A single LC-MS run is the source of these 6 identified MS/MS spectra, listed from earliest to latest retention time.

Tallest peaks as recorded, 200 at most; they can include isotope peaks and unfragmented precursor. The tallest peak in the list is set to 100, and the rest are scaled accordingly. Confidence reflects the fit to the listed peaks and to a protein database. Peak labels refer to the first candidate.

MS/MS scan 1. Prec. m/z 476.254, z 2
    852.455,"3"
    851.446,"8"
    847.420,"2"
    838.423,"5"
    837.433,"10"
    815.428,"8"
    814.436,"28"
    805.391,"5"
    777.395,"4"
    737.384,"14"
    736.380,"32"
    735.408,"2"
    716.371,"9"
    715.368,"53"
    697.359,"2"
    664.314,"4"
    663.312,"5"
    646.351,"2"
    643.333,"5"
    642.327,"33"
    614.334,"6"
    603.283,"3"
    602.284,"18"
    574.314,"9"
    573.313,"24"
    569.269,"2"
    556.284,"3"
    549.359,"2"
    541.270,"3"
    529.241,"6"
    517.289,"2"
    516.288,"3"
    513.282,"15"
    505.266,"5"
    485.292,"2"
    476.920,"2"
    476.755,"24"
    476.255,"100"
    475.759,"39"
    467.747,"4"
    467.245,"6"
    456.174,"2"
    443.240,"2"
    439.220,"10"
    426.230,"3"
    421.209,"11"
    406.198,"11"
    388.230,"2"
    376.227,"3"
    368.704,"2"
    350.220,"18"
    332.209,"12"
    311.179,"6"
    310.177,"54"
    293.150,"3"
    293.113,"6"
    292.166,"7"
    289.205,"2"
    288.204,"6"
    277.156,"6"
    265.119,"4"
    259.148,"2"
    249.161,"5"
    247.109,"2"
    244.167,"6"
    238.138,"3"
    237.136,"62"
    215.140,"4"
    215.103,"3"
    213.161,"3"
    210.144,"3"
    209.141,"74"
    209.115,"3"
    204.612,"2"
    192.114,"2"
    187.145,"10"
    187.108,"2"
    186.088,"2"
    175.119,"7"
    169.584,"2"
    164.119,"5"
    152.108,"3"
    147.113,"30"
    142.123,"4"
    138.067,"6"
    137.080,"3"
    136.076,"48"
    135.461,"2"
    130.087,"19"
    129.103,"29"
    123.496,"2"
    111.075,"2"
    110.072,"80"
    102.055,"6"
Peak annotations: 102.06 E immonium, 110.07 H immonium, 111.08 H immonium+i, 129.10 y1-H2O, 130.09 y1-NH3, 136.08 Y immonium, 137.08 Y immonium+i, 147.11 y1, 209.14 a2, 210.14 a2+i, 213.16 int. VI, 237.14 b2, 238.14 b2+i, 249.16 int. IY-CO, 265.12 int. YE-CO, 277.16 int. IY, 292.17 y2-H2O, 293.11 int. YE, 293.15 y2-NH3, 310.18 y2, 311.18 y2+i, 332.21 b3-H2O, 350.22 b3, 376.23 int. VIY, 406.20 int. IYE, 421.21 y3-H2O, 439.22 y3, 467.25 parent-H2O^2, 467.75 parent-H2O^2+i, 476.26 parent^2, 476.76 parent^2+i, 485.29 a4, 505.27 int. VIYE, 513.28 b4, 602.28 y4, 603.28 y4+i, 614.33 a5, 642.33 b5, 643.33 b5+i, 697.36 y5-H2O, 715.37 y5, 716.37 y5+i, 777.40 a6, 805.39 b6, 814.44 y6
Best hit: HVIYEYK - high, 99%
Theoretical neutral mass: 950.4862 Da | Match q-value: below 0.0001 | Neutral mass: 950.493 Da

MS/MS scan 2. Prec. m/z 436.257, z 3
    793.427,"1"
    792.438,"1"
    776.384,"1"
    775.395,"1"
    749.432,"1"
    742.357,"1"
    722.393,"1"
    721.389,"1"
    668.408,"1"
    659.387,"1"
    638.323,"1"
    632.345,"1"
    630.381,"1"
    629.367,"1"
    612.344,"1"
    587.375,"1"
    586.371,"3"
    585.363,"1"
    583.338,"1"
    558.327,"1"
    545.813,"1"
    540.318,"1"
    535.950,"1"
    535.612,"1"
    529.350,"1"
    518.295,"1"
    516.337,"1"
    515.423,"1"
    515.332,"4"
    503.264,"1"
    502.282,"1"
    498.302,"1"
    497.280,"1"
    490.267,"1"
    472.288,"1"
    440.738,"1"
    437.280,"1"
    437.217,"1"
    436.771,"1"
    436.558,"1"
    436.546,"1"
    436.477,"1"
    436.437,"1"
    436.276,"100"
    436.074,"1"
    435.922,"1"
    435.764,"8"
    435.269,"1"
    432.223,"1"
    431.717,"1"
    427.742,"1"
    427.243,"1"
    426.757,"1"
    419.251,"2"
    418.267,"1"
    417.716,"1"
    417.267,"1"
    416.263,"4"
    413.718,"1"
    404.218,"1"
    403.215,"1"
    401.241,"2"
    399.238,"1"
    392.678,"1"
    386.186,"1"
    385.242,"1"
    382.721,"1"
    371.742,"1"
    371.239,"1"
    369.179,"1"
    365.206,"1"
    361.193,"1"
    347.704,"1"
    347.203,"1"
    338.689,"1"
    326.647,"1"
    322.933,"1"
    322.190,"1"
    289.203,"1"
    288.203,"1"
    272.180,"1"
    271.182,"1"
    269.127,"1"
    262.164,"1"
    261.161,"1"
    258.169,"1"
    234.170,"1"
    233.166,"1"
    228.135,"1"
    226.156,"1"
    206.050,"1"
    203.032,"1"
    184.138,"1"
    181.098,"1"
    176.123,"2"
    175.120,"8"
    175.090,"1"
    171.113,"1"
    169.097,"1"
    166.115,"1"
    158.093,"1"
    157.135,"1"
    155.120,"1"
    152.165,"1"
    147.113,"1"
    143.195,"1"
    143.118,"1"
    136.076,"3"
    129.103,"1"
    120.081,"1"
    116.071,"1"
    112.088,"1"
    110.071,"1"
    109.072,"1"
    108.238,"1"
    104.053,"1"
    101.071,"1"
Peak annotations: 101.07 Q immonium, 112.09 R-NH3 immonium, 129.10 b2^2, 136.08 Y immonium, 143.12 int. AV-CO, 158.09 y1-NH3, 171.11 int. AV, 175.12 y1, 176.12 y1+i, 228.14 int. VQ, 258.17 y4^2, 271.18 y2-NH3, 288.20 y2, 399.24 y3-NH3, 416.26 y3, 417.27 y3+i, 418.27 y3+2i, 498.30 y4-NH3, 515.33 y4, 516.34 y4+i, 540.32 b5-H2O, 558.33 b5, 586.37 y5, 587.38 y5+i, 721.39 b6, 722.39 b6+i, 749.43 y6, 775.40 b7-NH3
Best hit: KKVSDYAVQLR - high, 99%
Theoretical neutral mass: 1305.7405 Da | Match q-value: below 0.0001 | Neutral mass: 1305.749 Da

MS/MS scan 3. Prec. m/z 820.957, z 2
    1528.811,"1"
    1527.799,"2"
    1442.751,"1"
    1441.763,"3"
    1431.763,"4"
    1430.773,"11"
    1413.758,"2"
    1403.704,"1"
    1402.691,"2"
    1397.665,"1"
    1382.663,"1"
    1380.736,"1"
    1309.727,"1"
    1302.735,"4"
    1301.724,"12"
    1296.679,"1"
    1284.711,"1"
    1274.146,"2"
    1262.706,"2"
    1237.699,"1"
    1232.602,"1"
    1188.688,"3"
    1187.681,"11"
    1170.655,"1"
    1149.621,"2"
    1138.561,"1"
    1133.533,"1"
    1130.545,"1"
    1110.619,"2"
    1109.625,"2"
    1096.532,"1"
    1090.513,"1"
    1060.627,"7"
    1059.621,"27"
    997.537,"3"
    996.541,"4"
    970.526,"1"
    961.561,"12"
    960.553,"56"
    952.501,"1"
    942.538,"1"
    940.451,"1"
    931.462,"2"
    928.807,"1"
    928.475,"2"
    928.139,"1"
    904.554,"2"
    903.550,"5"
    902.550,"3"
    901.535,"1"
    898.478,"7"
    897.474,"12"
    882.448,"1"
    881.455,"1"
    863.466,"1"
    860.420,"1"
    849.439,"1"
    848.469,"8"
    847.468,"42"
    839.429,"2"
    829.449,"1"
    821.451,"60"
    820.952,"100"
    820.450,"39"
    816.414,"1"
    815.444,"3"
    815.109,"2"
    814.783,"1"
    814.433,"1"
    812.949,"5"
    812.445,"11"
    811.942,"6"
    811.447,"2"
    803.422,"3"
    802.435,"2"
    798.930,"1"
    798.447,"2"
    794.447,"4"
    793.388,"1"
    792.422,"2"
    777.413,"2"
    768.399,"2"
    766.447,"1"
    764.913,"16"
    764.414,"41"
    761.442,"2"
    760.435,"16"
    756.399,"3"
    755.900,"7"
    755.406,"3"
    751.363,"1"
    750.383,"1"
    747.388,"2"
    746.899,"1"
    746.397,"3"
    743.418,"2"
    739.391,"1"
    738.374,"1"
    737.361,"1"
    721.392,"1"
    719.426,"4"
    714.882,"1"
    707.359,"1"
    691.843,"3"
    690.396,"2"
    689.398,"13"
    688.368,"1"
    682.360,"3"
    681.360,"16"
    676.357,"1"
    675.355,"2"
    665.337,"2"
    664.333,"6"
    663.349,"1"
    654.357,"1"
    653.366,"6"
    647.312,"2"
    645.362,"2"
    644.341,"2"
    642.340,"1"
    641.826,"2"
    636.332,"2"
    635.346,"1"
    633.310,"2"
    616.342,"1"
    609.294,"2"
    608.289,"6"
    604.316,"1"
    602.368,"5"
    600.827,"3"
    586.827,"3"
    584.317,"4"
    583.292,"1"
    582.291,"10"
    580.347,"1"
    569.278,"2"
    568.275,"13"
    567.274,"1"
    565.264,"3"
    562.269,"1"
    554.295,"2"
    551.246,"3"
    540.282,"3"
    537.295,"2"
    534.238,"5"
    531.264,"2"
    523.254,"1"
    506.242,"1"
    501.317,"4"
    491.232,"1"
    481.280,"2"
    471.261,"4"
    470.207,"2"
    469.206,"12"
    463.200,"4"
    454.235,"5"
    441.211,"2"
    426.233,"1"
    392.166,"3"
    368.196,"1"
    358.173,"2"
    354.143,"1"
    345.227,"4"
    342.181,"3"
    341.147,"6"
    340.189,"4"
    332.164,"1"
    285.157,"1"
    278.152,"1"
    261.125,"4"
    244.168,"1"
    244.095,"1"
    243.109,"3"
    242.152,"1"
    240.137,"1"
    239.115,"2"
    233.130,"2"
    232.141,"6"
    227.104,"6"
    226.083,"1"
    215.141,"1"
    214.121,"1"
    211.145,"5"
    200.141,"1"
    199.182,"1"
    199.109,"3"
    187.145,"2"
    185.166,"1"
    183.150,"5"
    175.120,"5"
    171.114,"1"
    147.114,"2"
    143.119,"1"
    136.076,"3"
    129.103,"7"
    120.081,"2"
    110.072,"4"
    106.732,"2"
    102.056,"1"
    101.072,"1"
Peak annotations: 101.07 Q immonium, 102.06 E immonium, 143.12 int. IG-CO, 171.11 int. IG, 175.12 y1, 183.15 a2, 199.11 int. PE-CO, 211.15 b2, 226.08 int. EN-H2O, 227.10 int. PE, 232.14 y2, 243.11 int. NQ, 244.10 int. EN, 340.19 b3, 341.15 int. PEN, 342.18 int. NQV, 345.23 y3, 454.24 b4, 469.21 int. PENQ, 470.21 int. PENQ+i, 501.32 y5, 554.30 a5, 565.26 b5-NH3, 568.28 int. PENQV, 569.28 int. PENQV+i, 582.29 b5, 583.29 b5+i, 602.37 y6, 653.37 a6, 663.35 b6-H2O, 664.33 b6-NH3, 665.34 b6-NH3+i, 681.36 b6, 682.36 b6+i, 689.40 y7, 690.40 y7+i, 755.41 y15-H2O^2, 755.90 y15-NH3^2, 756.40 y15-NH3^2+i, 760.44 y8, 761.44 y8+i, 764.41 y15^2, 764.91 y15^2+i, 766.45 a7, 777.41 b7-NH3, 794.45 b7, 812.45 parent-NH3^2, 812.95 parent-NH3^2+i, 820.95 parent^2, 821.45 parent^2+i, 847.47 y9, 848.47 y9+i, 863.47 b8-H2O, 942.54 y10-H2O, 960.55 y10, 961.56 y10+i, 1059.62 y11, 1060.63 y11+i, 1170.66 y12-NH3, 1187.68 y12, 1188.69 y12+i, 1296.68 b13, 1301.72 y13, 1302.74 y13+i, 1430.77 y14
Best hit: IPENQVLSASTGVIGR - high, 99%
Theoretical neutral mass: 1639.8893 Da | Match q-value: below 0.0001 | Neutral mass: 1639.899 Da

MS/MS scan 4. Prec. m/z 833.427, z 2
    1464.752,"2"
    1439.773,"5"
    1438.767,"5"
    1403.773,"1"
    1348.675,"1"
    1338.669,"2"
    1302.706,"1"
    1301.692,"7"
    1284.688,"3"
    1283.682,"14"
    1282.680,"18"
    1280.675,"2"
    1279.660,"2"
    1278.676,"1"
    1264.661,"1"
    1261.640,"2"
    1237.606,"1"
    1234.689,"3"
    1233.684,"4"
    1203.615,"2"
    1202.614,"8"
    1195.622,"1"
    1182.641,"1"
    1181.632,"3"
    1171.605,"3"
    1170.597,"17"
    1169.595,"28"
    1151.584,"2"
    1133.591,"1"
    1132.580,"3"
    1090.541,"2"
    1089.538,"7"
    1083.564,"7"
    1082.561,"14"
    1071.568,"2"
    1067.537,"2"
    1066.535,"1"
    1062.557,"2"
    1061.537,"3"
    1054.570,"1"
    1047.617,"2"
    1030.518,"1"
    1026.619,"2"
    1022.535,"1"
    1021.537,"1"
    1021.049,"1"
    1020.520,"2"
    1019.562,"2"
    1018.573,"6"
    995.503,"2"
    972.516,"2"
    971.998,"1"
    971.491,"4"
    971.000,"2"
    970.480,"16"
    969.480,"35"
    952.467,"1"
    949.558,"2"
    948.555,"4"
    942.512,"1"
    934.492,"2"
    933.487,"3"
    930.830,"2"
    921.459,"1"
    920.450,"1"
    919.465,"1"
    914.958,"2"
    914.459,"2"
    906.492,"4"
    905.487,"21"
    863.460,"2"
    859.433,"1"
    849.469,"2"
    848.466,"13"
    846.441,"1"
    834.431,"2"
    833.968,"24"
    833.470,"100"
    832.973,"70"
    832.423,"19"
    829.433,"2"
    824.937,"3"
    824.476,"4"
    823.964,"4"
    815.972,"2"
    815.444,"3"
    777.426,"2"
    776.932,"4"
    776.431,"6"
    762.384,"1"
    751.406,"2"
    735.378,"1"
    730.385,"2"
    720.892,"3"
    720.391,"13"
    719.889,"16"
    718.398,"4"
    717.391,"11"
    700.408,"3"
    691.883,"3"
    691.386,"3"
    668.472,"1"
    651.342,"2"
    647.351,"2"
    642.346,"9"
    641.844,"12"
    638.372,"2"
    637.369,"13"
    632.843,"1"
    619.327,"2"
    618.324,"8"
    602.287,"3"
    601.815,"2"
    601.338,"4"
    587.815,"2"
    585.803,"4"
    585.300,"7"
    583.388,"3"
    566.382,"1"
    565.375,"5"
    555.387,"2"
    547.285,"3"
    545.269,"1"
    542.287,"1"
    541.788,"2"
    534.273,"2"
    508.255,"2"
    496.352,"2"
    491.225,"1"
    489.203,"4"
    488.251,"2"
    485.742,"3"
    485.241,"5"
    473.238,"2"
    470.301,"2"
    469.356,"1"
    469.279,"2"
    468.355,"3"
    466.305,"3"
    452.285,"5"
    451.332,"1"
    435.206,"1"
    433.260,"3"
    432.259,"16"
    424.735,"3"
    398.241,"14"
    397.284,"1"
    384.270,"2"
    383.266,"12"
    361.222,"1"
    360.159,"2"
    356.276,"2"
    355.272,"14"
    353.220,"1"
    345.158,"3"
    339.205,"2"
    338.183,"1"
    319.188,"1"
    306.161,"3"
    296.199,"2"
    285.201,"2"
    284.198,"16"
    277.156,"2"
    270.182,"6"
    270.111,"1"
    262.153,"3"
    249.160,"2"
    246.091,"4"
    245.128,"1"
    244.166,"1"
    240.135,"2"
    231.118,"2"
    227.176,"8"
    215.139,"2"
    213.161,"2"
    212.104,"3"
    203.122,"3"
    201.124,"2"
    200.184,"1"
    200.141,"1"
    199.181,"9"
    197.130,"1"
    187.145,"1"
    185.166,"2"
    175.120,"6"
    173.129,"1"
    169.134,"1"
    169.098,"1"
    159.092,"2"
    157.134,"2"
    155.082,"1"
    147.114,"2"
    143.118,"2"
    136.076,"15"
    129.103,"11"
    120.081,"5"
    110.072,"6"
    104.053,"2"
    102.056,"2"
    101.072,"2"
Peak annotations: 101.07 Q immonium, 102.06 E immonium, 104.05 M immonium, 120.08 F immonium, 175.12 y1, 306.16 y2, 534.27 y4, 647.35 y5, 829.43 y7-NH3, 846.44 y7, 933.49 y8, 934.49 y8+i, 1061.54 y9, 1132.58 b11, 1133.59 b11+i, 1261.64 y11, 1348.68 y12
Best hit: FGLSEAQSQAILDMR - fairly high, 90%
Theoretical neutral mass: 1664.8192 Da | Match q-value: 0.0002 | Neutral mass: 1664.839 Da
Likely co-fragmented peptide: LLGVLSLHDVADAVSR [z=2] - 227.18 b2, 262.15 y2, 284.20 b3, 361.22 y3, 383.27 b4, 432.26 y4, 496.35 b5, 547.29 y5, 583.39 b6, 618.32 y6, 717.39 y7, 832.42 y8, 948.56 b9, 969.48 y9, 1082.56 y10, 1169.60 y11, 1233.68 b12, 1282.68 y12, 1438.77 y14

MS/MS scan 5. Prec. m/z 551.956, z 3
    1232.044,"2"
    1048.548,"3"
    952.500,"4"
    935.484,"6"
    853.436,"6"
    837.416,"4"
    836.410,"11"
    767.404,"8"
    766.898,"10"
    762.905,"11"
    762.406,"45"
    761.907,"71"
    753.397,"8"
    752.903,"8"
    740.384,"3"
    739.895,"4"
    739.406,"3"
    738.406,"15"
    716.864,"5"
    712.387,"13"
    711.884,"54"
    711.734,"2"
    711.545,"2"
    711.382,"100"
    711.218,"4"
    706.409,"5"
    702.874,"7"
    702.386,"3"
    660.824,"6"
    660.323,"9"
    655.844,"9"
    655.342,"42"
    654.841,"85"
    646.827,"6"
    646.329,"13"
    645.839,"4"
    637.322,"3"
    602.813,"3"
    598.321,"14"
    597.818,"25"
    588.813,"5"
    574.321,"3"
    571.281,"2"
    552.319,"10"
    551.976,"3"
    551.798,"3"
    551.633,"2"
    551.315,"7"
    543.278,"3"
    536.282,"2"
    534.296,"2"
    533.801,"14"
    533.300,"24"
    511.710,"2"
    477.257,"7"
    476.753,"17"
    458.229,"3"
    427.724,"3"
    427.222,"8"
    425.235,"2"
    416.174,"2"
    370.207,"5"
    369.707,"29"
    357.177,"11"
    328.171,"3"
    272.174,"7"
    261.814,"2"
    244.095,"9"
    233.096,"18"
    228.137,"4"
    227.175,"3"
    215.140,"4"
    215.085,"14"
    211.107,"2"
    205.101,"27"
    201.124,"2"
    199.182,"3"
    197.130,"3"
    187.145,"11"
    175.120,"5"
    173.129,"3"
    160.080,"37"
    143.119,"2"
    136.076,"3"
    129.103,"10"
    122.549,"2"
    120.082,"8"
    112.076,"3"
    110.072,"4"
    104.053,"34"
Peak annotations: 104.05 M immonium, 120.08 F immonium, 136.08 Y immonium, 175.12 y1, 187.15 int. TL-CO, 197.13 int. TL-H2O, 205.10 a2, 215.09 b2-H2O, 215.14 int. TL, 228.14 int. LN, 233.10 b2, 244.10 int. NE, 272.17 y2, 328.17 b3-H2O, 357.18 int. LNE, 369.71 y5^2, 370.21 y5^2+i, 427.22 y6^2, 427.72 y6^2+i, 458.23 int. TLNE, 476.75 y7^2, 477.26 y7^2+i, 533.30 y8^2, 533.80 y8^2+i, 588.81 y9-H2O^2, 597.82 y9^2, 598.32 y9^2+i, 645.84 y10-H2O^2, 646.33 y10-NH3^2, 646.83 y10-NH3^2+i, 654.84 y10^2, 655.34 y10^2+i, 655.84 y10^2+2i, 702.39 y11-H2O^2, 702.87 y11-NH3^2, 711.38 y11^2, 711.88 y11^2+i, 712.39 y11^2+2i, 738.41 y5, 739.41 y5+i, 752.90 y12-H2O^2, 753.40 y12-NH3^2, 761.91 y12^2, 762.41 y12^2+i, 762.91 y12^2+2i, 836.41 y6-NH3, 837.42 y6-NH3+i, 853.44 y6, 935.48 y7-NH3, 952.50 y7, 1048.55 y8-NH3
Best hit: MTLNELVDFYRPR - high, 99%
Theoretical neutral mass: 1652.8345 Da | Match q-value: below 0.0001 | Neutral mass: 1652.846 Da

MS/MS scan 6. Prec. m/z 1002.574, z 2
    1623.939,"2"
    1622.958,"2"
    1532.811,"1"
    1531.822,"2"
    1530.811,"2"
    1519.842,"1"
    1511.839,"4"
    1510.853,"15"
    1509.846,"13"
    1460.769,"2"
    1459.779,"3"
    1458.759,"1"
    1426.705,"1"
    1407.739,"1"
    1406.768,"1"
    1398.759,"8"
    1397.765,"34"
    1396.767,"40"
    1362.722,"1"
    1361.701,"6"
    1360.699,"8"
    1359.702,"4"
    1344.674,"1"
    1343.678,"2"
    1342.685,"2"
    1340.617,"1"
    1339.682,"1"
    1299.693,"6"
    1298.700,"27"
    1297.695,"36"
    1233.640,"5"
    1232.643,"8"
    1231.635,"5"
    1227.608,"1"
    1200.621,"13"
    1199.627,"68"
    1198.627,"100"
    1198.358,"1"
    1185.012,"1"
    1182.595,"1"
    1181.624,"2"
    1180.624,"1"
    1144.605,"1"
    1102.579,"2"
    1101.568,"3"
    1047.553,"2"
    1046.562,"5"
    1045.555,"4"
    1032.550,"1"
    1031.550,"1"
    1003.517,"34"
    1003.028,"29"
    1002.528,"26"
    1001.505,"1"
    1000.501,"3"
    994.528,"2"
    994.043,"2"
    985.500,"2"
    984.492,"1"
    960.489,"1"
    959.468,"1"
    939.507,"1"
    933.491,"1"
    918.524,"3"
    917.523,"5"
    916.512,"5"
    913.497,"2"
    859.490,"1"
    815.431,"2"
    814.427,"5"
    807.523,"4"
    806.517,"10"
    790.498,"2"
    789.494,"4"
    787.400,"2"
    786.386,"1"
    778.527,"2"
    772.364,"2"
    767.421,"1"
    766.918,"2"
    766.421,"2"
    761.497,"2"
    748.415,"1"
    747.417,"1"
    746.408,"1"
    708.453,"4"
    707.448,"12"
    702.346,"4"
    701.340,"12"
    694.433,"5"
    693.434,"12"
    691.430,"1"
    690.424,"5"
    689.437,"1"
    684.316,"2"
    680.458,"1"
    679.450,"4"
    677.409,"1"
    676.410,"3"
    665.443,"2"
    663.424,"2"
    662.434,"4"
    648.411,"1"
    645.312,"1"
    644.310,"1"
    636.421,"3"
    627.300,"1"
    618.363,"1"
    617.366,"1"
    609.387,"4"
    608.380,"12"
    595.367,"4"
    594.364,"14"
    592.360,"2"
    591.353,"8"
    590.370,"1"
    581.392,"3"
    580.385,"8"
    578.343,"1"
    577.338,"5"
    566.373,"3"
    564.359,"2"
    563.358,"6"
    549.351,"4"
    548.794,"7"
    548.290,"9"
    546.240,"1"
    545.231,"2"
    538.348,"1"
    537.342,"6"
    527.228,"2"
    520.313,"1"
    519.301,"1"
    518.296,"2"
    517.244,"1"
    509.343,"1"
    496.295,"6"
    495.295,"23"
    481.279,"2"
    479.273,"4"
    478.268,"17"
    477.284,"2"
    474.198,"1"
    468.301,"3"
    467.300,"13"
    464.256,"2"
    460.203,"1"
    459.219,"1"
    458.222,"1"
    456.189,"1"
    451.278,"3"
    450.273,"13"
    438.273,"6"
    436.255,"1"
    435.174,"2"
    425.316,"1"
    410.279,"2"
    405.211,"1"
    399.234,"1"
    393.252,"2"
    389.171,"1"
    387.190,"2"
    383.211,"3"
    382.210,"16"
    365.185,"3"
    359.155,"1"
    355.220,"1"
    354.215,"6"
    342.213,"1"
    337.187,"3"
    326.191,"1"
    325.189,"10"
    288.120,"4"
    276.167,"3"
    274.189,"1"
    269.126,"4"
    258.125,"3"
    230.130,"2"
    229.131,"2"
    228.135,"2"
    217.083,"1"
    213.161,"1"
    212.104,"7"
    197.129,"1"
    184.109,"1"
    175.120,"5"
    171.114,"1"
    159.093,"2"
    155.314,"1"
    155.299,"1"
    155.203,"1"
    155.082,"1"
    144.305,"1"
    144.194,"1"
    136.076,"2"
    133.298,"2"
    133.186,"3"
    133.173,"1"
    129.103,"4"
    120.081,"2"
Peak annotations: 155.08 int. GP, 159.09 W immonium, 171.11 b2, 175.12 y1, 184.11 int. PN-CO, 197.13 int. VP, 212.10 int. PN, 213.16 int. IV, 228.14 int. NL, 269.13 int. GPN, 325.19 int. PNL, 326.19 int. PNL+i, 354.22 a4, 355.22 a4+i, 365.19 b4-NH3, 382.21 b4, 383.21 b4+i, 425.32 int. LIVV, 438.27 int. PNLI, 467.30 a5, 468.30 a5+i, 477.28 b5-H2O, 478.27 b5-NH3, 479.27 b5-NH3+i, 495.30 b5, 496.30 b5+i, 527.23 int. PNWE, 537.34 int. PNLIV, 538.35 int. PNLIV+i, 580.39 a6, 581.39 a6+i, 590.37 b6-H2O, 591.35 b6-NH3, 592.36 b6-NH3+i, 608.38 b6, 609.39 b6+i, 679.45 a7, 680.46 a7+i, 684.32 y5-NH3, 689.44 b7-H2O, 690.42 b7-NH3, 691.43 b7-NH3+i, 701.34 y5, 702.35 y5+i, 707.45 b7, 708.45 b7+i, 778.53 a8, 789.49 b8-NH3, 790.50 b8-NH3+i, 806.52 b8, 807.52 b8+i, 814.43 y6, 815.43 y6+i, 913.50 y7, 917.52 y16^2, 1101.57 y9, 1102.58 y9+i, 1180.62 y10-H2O, 1198.63 y10, 1199.63 y10+i, 1200.62 y10+2i, 1297.70 y11, 1298.70 y11+i, 1299.69 y11+2i, 1396.77 y12, 1397.77 y12+i, 1398.76 y12+2i, 1509.85 y13, 1510.85 y13+i
Best hit: IGPNLIVVPTSVLPNWER - high, 99%
Theoretical neutral mass: 2003.1204 Da | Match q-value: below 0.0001 | Neutral mass: 2003.133 Da
Likely co-fragmented peptide: AWSEAVQWEGLEVLETR [z=2] - 258.13 b2, 276.17 y2, 405.21 y3, 474.20 b4, 518.30 y4, 617.37 y5, 644.31 b6, 746.41 y6, 772.36 b7, 859.49 y7, 916.51 y8, 1045.56 y9, 1231.64 y10, 1359.70 y11, 1458.76 y12

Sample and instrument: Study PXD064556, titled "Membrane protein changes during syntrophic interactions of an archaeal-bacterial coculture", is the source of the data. Species listed for the study: Nitratidesulfovibrio vulgaris str. Hildenborough and Methanococcus maripaludis S2. Sample conditions: material: whole cells; medium: CCMA medium, anaerobic, 37 °C; time: stationary phase. The digestion used trypsin. These are HCD spectra acquired on Orbitrap Exploris 480.